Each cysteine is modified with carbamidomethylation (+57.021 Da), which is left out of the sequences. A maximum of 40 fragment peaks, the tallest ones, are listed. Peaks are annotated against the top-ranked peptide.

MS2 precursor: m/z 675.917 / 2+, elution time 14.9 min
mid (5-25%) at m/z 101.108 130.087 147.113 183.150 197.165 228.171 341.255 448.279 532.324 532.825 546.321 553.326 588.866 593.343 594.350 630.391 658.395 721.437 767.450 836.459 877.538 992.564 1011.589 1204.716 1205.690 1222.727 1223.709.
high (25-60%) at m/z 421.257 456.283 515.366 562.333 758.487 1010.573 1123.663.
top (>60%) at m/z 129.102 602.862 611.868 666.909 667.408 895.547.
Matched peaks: 147.11 y1+; 515.37 y4+; 630.39 y5+; 758.49 y6+; 895.55 y7+; 448.28 y7++; 1010.57 y8+; 1123.66 y9+; 562.33 y9++; 1222.73 y10+; 611.87 y10++; 228.17 b2+; 341.26 b3+; 456.28 b4+; 593.34 b5+; 721.44 b6+; 836.46 b7+; 992.56 b8+; 546.32 b9++; 1204.72 b10+; 602.86 b10++; 129.10 y1-H2O+; 130.09 y1-NH3+; 877.54 y7-H2O+; 553.33 y9-H2O++; 1205.69 y10-NH3+; 594.35 b10-NH3++; 101.11 a1+; 666.91 precursor-H2O++; 667.41 precursor-NH3++
Match: KVLDHKDRVLK - 99%
Formula: C60H107N19O16
Theoretical neutral mass: 1349.8143 Da
Matched intensity: 87%
Cleavages seen: 10 of 10
Protein: Histone deacetylase complex subunit SAP130 (SAP130, Q9H0E3)
Residues: 1018-1028
Neutral mass: 1349.819 Da

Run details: The biological material was derived from Homo sapiens. Conditions of this sample: strain: SUP-B15; material: cells; extract: HLA class I bound peptides (immunoprecipitation); method: Q Exactive. The method of fragmentation was HCD.